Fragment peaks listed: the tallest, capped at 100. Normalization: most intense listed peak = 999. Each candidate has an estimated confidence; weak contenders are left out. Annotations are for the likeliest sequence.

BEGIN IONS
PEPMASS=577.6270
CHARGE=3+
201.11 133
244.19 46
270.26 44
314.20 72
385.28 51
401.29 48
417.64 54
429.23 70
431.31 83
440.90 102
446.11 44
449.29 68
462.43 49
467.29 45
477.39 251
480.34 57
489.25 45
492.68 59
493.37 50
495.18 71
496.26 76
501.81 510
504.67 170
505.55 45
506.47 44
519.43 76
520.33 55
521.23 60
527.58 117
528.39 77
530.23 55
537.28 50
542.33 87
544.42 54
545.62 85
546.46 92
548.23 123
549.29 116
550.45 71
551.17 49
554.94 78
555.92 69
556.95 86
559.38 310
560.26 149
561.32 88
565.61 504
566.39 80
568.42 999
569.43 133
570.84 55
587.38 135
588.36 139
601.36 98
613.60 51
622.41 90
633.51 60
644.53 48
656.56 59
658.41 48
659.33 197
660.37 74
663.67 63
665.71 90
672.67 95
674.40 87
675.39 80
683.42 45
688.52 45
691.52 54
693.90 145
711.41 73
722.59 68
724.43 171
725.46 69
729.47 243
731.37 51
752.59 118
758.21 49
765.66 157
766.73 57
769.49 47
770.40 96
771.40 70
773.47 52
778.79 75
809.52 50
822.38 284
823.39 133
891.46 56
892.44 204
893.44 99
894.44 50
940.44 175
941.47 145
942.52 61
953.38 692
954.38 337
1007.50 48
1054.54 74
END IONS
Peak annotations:
270.26: b3
401.29: b4
501.81: y10^2
530.23: y5
537.28: y11^2
556.95: y12-18^2
565.61: y12^2
601.36: b6 or b13^2
622.41: y13^2
665.71: y14^2
674.40: y7
693.90: b15^2
711.41: b8-18
729.47: b8 or b16^2
731.37: y15^2
Top hit: LGVMSIGAPAC[Carbamidomethyl]GSNAAVR (98%)
Mods: carbamidomethylation on C11
Chemical formula: C71H123N23O23S2
Monoisotopic mass: 1729.8604 Da
Matched intensity: 19%
Backbone bonds with an ion: 9 of 17

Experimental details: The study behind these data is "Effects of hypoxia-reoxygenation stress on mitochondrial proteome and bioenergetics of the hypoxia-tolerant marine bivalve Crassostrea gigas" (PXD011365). Taxon: Magallana gigas. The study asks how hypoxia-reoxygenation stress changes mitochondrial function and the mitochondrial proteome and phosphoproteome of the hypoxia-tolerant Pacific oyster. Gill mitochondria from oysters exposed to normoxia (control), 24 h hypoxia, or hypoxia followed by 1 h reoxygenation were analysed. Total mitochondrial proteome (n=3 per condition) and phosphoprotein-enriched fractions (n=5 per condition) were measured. The sample: material: gill mitochondria; extract: phosphoprotein-enriched mitochondrial proteins. Proteolysis was carried out with trypsin. Expect fragment mass errors of up to 0.5 m/z.